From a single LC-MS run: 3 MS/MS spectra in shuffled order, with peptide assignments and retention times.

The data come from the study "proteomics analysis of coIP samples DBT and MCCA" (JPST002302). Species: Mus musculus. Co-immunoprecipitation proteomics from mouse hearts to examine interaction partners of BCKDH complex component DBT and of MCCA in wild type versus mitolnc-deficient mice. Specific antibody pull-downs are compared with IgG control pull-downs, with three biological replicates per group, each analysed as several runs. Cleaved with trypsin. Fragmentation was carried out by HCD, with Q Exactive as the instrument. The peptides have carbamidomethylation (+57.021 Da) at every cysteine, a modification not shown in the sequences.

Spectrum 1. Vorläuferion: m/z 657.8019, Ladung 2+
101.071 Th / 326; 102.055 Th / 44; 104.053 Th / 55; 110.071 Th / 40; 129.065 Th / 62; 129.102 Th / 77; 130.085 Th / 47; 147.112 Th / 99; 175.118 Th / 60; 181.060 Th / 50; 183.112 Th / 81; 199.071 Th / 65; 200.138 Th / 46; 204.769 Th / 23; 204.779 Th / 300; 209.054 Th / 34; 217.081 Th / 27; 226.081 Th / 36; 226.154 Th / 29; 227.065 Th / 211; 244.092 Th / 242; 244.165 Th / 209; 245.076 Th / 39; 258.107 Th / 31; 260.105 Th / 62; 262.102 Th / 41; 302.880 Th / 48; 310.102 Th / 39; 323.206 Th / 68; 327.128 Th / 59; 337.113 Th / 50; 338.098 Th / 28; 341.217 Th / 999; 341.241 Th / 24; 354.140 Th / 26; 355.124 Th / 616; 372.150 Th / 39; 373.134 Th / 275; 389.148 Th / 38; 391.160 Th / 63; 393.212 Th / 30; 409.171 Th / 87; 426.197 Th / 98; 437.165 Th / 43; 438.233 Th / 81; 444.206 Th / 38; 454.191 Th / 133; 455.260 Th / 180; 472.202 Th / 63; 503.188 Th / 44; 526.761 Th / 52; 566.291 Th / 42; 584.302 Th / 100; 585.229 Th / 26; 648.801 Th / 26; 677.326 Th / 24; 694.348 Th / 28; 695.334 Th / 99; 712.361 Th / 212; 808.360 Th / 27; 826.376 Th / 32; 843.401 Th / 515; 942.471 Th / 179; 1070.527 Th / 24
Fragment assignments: y1 +K (147.112), y2 +P (244.165), y3 +P (341.217), y4 +N (455.260), y5 +Q[Deamidated] (584.302), y6 +Q (712.361), y7 +M (843.401), y8 +V (942.471), y9 +Q (1070.527), b2 +ED (245.076), b3 +Q (373.134), b4 +V (472.202), y1-H2O (129.102), y1-NH3 (130.085), y2-H2O (226.154), y3-H2O (323.206), y4-NH3 (438.233), y6-NH3 (695.334), y7-NH3 (826.376), b2-H2O (227.065), b3-H2O (355.124), b4-H2O (454.191), b5-H2O (585.229), a1 (102.055), a2 (217.081), a4 (444.206), p-H2O++ (648.801), internal DQ (244.092), internal QQ[Deamidated] (258.107), internal MQ (260.105), internal QQ[Deamidated]N (372.150), internal MQQ[Deamidated] (389.148), internal MQQ[Deamidated]N (503.188), imm Q (101.071), imm M (104.053)
Rank 1: EDQVMQQ[Deamidated]NPPK
Match confidence: confident
Elution time: 10.5 minutes

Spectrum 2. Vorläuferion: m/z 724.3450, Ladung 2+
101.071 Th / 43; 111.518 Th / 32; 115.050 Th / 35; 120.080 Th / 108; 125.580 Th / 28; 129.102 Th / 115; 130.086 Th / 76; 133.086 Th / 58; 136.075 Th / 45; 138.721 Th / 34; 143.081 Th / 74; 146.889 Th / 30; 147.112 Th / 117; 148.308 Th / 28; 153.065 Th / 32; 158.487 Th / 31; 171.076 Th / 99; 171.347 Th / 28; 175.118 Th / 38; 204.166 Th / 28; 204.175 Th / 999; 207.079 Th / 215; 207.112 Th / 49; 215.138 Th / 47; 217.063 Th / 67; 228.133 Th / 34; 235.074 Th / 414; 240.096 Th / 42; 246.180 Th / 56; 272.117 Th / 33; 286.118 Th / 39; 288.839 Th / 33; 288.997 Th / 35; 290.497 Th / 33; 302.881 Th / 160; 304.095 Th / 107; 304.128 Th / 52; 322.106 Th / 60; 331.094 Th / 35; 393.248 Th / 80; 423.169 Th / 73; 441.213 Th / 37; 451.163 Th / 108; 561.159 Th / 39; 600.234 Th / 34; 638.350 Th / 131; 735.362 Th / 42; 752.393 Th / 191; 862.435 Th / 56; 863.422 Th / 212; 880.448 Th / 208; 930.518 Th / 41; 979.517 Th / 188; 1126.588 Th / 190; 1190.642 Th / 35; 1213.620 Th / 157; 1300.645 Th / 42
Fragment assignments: y1 +K (147.112), y2 +V (246.180), y3 +F (393.248), y6 +GST (638.350), y7 +N (752.393), y8 +Q (880.448), y9 +V (979.517), y10 +F (1126.588), y11 +S (1213.620), y12 +S (1300.645), b2 +M[Oxidation]S (235.074), b3 +S (322.106), y1-H2O (129.102), y1-NH3 (130.086), y7-NH3 (735.362), y8-H2O (862.435), y8-NH3 (863.422), b2-CH4SO (171.076), b2-H2O (217.063), b3-H2O (304.095), b4-H2O (451.163), a2 (207.079), internal VQ (228.133), imm Q (101.071), imm F (120.080)
Rank 1: M[Oxidation]SSFVQNGSTFVK
Match confidence: confident
Elution time: 19.0 minutes

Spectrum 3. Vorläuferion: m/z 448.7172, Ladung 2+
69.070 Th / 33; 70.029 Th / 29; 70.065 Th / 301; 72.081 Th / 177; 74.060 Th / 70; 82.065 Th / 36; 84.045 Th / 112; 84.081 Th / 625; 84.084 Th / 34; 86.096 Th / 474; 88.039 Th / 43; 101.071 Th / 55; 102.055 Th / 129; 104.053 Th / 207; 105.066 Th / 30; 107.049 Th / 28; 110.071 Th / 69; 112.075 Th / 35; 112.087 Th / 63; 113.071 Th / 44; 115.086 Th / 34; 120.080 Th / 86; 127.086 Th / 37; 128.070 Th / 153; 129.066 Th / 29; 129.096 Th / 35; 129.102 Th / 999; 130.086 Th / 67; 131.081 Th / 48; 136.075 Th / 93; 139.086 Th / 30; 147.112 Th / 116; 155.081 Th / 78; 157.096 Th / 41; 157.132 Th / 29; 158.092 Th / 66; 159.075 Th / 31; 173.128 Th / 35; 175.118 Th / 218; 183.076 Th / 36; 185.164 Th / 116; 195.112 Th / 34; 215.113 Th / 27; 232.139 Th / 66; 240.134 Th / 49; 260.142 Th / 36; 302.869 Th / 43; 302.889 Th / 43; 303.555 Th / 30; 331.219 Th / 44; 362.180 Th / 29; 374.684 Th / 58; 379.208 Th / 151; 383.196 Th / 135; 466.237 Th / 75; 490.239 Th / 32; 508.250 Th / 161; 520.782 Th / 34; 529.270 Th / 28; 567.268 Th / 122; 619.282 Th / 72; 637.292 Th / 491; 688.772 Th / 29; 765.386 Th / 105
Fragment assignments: y1 +R (175.118), y2 +G (232.139), y3 +F (379.208), y4 +E (508.250), y5 +E (637.292), y6 +K (765.386), y6++ (383.196), b2 +MK (260.142), y1-NH3 (158.092), y2-NH3 (215.113), y3-NH3 (362.180), y4-H2O (490.239), y5-H2O (619.282), y6-NH3++ (374.684), imm E-H2O (84.045), imm K-NH3 (84.081), imm E (102.055), imm M (104.053), imm R-NH3 (112.087), imm F (120.080)
Rank 1: MKEEFGR
Match confidence: confident
Elution time: 8.5 minutes